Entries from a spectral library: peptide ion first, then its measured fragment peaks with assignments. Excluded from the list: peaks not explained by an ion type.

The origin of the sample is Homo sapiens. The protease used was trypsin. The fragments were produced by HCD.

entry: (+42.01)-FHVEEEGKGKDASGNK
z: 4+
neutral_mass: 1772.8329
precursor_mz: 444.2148
mass/charge	rel_int	assignment
102.055	712	imm E
110.071	279	imm H
129.102	999	y1-18
130.087	172	y1-17
147.113	339	y1
162.091	660	a1
186.125	169	int GK
237.136	165	int HV
309.135	358	b2-18
318.180	238	y3
321.176	171	y10(3+)
327.145	431	b2
388.704	227	y8(2+)
396.950	241	y15(4+)
397.202	196	y15(4+) 13C
405.209	484	y4
408.207	167	b3-18
439.711	466	precursor-18(4+)
439.964	284	precursor-17(4+)
476.253	229	y5
481.256	452	y10(2+)
528.926	327	y15(3+)
536.783	166	y11-18(2+)
537.265	201	y11-17(2+)
545.788	189	y11(2+)
555.266	211	b4
610.314	206	y12(2+)
666.315	203	y13-17(2+)
674.828	286	y13(2+)
END
Assignment confidence: firm